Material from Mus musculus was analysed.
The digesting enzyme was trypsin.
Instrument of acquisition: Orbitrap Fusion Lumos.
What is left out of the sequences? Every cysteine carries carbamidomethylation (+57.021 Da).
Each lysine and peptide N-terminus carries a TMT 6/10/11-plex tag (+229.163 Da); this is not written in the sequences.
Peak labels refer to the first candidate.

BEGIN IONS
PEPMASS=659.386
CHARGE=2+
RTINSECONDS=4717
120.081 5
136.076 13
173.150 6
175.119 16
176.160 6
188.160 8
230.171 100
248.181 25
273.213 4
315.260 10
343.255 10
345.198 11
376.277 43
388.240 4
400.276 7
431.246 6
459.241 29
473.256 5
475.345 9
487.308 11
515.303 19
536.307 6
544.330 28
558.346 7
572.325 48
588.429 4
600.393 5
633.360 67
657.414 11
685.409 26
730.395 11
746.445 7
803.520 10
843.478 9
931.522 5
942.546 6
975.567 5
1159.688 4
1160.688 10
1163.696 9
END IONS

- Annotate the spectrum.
  376.277 [y1], 536.307 [y2], 633.360 [y3], 746.445 [y4], 345.198 [b1], 459.241 [b2], 572.325 [b3], 685.409 [b4], 431.246 [a2], 544.330 [a3], 657.414 [a4], 230.171 [whole tag]

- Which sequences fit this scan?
  DNLIPCK 0.99
Further peaks fit a co-eluting peptide: LGDSQLVK (2+), giving 400.276 [b2], 475.345 [y2], 515.303 [b3], 588.429 [y3], 730.395 [b5], 803.520 [y5], 843.478 [b6], 942.546 [b7], 975.567 [y7]